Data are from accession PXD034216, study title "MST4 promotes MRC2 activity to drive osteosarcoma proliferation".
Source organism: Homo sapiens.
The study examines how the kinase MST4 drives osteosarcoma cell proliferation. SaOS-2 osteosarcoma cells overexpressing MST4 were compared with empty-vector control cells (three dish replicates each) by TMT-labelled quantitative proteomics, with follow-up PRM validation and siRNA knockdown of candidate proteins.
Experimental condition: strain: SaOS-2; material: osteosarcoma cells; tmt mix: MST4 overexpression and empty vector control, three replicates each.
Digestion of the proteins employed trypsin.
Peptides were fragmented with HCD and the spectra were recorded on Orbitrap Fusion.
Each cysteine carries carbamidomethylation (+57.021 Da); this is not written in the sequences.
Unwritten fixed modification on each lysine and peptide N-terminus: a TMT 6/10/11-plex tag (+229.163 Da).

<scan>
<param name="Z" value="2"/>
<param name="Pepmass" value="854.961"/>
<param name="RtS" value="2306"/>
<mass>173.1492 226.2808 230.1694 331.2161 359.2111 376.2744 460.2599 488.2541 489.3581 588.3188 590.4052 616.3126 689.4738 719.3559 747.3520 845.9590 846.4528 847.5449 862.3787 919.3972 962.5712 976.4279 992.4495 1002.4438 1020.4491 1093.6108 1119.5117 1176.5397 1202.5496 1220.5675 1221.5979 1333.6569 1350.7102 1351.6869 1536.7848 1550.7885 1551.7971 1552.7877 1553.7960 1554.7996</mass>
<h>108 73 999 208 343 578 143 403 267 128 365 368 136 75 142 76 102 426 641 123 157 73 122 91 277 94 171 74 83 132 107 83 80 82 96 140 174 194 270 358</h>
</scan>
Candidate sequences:
- EEQMDGTVTLK (confidence 99%)
Formula: C67[13C]8H127N15[15N]2O25S; Intensity explained: 80%; Bonds covered: 10 of 10; From protein: DNA damage-binding protein 1 (DDB1, Q16531); Position in protein: 288-298; Protein's organism: Homo sapiens; Precursor neutral mass: 1707.907 Da; Stretches of unproven order: none
Fragment matches: 376.2744 [y1+]; 489.3581 [y2+]; 590.4052 [y3+]; 689.4738 [y4+]; 847.5449 [y6+]; 962.5712 [y7+]; 1093.6108 [y8+]; 1350.7102 [y10+]; 359.2111 [b1+]; 488.2541 [b2+]; 616.3126 [b3+]; 747.3520 [b4+]; 862.3787 [b5+]; 919.3972 [b6+]; 1020.4491 [b7+]; 1119.5117 [b8+]; 1220.5675 [b9+]; 1333.6569 [b10+]; 1002.4438 [b7-H2O+]; 1202.5496 [b9-H2O+]; 331.2161 [a1+]; 460.2599 [a2+]; 588.3188 [a3+]; 719.3559 [a4+]; 992.4495 [a7+]; 845.9590 [parent-H2O++]; 846.4528 [parent-NH3++]; 230.1694 [whole tag]